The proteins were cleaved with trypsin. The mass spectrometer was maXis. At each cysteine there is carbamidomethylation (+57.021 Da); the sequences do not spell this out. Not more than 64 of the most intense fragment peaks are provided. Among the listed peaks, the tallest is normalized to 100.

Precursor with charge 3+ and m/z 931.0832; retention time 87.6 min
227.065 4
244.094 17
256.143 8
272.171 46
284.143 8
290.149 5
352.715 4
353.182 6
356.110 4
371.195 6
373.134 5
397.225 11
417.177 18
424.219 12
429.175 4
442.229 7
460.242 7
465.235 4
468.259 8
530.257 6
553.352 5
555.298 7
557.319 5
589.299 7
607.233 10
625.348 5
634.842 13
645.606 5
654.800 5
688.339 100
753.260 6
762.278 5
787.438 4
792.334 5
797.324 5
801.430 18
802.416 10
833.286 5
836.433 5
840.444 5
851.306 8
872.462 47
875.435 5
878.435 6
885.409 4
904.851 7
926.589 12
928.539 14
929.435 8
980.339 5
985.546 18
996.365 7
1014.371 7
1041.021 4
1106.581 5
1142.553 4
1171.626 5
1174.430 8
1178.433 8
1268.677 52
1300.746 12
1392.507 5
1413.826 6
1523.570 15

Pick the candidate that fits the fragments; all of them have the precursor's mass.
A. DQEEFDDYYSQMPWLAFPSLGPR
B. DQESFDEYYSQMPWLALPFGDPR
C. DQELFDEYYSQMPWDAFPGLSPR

Best fit: B

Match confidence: 0.99
Annotated peaks:
| m/z | ion |
|---|---|
| 272.171 | y2 +PR |
| 688.339 | y6 |
| 801.430 | y7 +L |
| 872.462 | y8 +A |
| 985.546 | y9 +L |
| 1171.626 | y10 +W |
| 1268.677 | y11 +P |
| 634.842 | y11(2+) |
| 244.094 | b2 +DQ |
| 373.134 | b3 +E |
| 607.233 | b5 +SF |
| 851.306 | b7 +DE |
| 1014.371 | b8 +Y |
| 1392.507 | b11 +YSQ |
| 1523.570 | b12 +M |
| 227.065 | b2-17 |
| 356.110 | b3-17 |
| 833.286 | b7-18 |
| 996.365 | b8-18 |
| 397.225 | int. PWL |
| 417.177 | int. PFGD |
| 468.259 | int. PWLA |